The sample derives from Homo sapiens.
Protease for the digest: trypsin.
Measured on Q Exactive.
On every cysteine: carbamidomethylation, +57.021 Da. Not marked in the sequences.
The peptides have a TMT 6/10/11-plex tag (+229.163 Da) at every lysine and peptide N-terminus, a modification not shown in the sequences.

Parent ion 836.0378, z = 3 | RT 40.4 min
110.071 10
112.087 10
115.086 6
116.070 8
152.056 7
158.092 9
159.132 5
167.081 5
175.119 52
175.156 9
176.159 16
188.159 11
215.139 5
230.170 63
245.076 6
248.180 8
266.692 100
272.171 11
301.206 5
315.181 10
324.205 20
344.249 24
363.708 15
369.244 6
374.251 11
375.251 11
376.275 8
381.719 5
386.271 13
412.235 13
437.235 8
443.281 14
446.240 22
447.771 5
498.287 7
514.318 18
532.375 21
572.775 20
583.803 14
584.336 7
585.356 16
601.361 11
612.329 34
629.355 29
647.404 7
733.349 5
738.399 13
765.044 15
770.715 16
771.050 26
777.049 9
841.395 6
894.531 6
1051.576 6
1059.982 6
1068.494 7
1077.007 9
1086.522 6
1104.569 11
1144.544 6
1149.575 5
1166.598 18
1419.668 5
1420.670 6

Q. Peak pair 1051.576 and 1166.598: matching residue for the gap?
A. gap=115.022; residue=aspartate (D); residue mass=115.027

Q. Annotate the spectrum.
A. 175.12 (y1 +R), 532.38 (y2 +K), 266.69 (y2^2), 647.40 (y3 +D), 324.21 (y3^2), 381.72 (y4^2 +D), 446.24 (y5^2 +E), 386.27 (b1 +R), 629.36 (b3 +EN), 315.18 (b3^2), 363.71 (b4^2 +P), 412.24 (b5^2 +P), 1051.58 (b7 +VE), 1166.60 (b8 +D), 583.80 (b8^2), 158.09 (y1-17), 437.24 (y5-18^2), 498.29 (b2-17), 612.33 (b3-17), 1149.58 (b8-17), 601.36 (a3), 245.08 (ED internal), 112.09 (immonium R-17), 230.17 (tag ion)

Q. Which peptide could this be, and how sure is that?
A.
* RENPPVEDS[Phospho]S[Phospho]DEDDKR, probability 0.99

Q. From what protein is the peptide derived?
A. Dolichyl-diphosphooligosaccharide--protein glycosyltransferase subunit STT3B (STT3B, Q8TCJ2), residues 490 to 505.